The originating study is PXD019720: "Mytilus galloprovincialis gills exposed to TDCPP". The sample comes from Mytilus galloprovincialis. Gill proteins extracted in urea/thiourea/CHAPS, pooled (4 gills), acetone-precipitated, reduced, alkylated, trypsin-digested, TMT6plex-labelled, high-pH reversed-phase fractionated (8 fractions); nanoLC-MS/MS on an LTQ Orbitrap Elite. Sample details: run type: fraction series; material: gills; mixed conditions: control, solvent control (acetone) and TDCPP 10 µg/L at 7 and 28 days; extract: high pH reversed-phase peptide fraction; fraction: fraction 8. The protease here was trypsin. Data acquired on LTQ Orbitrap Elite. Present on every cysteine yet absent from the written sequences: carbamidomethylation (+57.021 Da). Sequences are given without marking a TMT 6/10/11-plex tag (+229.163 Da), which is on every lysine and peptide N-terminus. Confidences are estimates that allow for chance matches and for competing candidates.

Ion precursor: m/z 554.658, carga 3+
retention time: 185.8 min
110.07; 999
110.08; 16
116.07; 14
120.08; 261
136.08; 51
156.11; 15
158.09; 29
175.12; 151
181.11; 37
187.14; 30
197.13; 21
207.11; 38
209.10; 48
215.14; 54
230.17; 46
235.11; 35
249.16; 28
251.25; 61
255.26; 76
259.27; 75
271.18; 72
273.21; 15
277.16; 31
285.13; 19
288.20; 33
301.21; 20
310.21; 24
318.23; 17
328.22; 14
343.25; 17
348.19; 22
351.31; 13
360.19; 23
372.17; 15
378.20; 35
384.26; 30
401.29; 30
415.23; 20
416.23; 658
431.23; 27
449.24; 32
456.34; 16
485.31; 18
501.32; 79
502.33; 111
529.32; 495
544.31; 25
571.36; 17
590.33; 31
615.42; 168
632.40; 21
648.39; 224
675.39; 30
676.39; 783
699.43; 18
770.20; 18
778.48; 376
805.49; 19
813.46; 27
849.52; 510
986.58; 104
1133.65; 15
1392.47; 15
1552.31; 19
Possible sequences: {"ADIFHAYITLLR": "99%"}
Formula: C76[13C]4H125N18[15N]O19
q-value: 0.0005
Source protein: Cullin-associated NEDD8-dissociated protein 1 (MGAL_10B048999, A0A8B6GZC3)
Residues: 345-356
Taxon: Mytilus galloprovincialis
Precursor neutral mass: 1660.952 Da
Residues the ladder does not order: none
Marked peaks:
ion	m/z
immonium H	110.07
b4+	676.39
b2+	416.23
y7+	849.52
b3+	529.32
y6+	778.48
immonium F	120.08
a4+	648.39
y5+	615.42
y1+	175.12
y4+	502.33
y8+	986.58
a3+	501.32
y2-NH3+	271.18
int. IT	215.14
immonium Y	136.08
int. HA	209.10
whole tag	230.17
int. AY-CO	207.11
int. HA-CO	181.11
int. YIT	378.20
int. AY	235.11
y2+	288.20
int. AYIT	449.24
int. YI	277.16
y3+	401.29
int. IT-CO	187.14
y3-NH3+	384.26
y1-NH3+	158.09
int. YI-CO	249.16
int. ITL-H2O	310.21
int. YIT-H2O	360.19
int. AYI	348.19
int. IT-H2O	197.13
b1+	301.21
int. FH	285.13
y4-NH3+	485.31
a1+	273.21
int. HAY	372.17
y9+	1133.65
int. ITL	328.22